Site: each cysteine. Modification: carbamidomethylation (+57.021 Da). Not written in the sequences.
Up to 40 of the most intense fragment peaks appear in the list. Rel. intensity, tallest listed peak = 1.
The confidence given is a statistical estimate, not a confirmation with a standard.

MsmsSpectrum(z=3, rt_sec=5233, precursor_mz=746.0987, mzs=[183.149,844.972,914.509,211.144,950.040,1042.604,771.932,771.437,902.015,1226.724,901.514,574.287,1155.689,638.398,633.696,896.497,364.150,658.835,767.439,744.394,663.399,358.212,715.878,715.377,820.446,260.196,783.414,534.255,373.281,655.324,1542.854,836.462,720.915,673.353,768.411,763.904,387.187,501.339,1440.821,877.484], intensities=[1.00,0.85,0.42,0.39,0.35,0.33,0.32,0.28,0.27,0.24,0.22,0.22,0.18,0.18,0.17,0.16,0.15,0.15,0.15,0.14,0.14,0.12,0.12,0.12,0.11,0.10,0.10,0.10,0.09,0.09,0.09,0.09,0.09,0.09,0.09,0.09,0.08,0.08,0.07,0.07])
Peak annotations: y2 (260.196); y3 (373.281); y4 (501.339); y5 (638.398); y6 (767.439); y7 (914.509); y8 (1042.604); y9 (1155.689); y10 (1226.724); y11 2+ (663.399); y12 (1440.821); y12 2+ (720.915); y13 2+ (771.437); y14 2+ (844.972); y15 2+ (901.514); y16 2+ (950.040); y16 3+ (633.696); y7-H2O (896.497); y14-NH3 2+ (836.462); int. IP-CO (183.149); int. IP (211.144); int. PIF (358.212); int. FTD (364.150); int. TDVA (387.187); int. PIFTD (574.287); int. PIFTDV (673.353); y13 2+ isotope (771.932); y15 2+ isotope (902.015)
Top hit: [Gln->pyro-Glu]-QLIPIFTDVALKFEHQLIK, probability 99%
Mods: cyclisation to pyroglutamate on the N-terminus
Theoretical neutral mass: 2235.2667 Da
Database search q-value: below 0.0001
Organism: Homo sapiens
Precursor neutral mass: 2235.274 Da

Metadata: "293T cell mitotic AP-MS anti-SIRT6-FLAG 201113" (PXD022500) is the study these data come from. The sample was prepared from Homo sapiens. Paclitaxel-arrested 293T cells lysed, anti-FLAG immunoprecipitation, SDS-PAGE, in-gel tryptic digestion; nano-LC C18 120 min gradient, Q Exactive HF-X DDA, ion trap CID MS/MS; Sequest HT/Proteome Discoverer and SAINT scoring. Sample details: strain: HEK293T; material: cells; treatment: paclitaxel (mitotic arrest); time: mitosis; medium: DMEM with 10% fetal bovine serum; extract: anti-FLAG immunoprecipitation, in-gel digest. Digest: trypsin. Fragmentation | HCD.